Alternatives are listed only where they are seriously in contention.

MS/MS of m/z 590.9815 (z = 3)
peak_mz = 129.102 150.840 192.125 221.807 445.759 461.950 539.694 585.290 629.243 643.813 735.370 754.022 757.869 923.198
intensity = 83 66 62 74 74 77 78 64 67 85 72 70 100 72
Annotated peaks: 735.37 = y(6) | 643.81 = y(12)++ | 757.87 = y(14)++ +EV | 129.10 = b(2)++ +KK
Match: KKEVTAGQGHDFAQVR
Probability correct: 60%
Alternative assignments: none close
Precursor neutral mass: 1769.923 Da

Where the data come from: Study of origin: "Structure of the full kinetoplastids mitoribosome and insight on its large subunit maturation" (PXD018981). The study's record names Leishmania tarentolae and Trypanosoma cruzi cruzi. Proteolysis: trypsin. The instrument was Q Exactive.